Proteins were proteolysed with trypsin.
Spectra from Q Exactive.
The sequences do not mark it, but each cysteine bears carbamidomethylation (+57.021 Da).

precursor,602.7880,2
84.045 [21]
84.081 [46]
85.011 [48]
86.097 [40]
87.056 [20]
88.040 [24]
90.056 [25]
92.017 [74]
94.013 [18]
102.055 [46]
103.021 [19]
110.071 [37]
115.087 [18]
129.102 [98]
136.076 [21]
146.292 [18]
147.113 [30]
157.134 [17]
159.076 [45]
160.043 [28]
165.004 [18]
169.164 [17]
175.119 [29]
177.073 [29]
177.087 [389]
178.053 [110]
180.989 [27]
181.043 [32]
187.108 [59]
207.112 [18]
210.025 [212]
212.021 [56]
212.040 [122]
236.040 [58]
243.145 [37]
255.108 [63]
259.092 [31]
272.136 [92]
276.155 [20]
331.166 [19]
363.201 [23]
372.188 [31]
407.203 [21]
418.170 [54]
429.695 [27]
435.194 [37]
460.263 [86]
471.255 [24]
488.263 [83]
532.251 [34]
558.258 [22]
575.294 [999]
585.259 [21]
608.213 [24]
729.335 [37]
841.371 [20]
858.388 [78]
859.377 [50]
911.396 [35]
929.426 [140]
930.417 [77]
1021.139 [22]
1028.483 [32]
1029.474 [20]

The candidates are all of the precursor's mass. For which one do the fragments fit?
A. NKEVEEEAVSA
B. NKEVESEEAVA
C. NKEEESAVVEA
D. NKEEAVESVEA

A, that is, NKEVEEEAVSA.

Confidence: very high, 99%
Peak labels:
y2+ 177.087
b8+ 929.426
b7+ 858.388
immonium K-NH3 84.081
immonium E 102.055
y2-H2O+ 159.076
b2+ 243.145
b6+ 729.335
b8-H2O+ 911.396
b9+ 1028.483
b3+ 372.188
b7++ 429.695
y1+ 90.056
b4+ 471.255
b10++ 558.258
immonium E-H2O 84.045
y3+ 276.155
a1+ 87.056
b7-NH3+ 841.371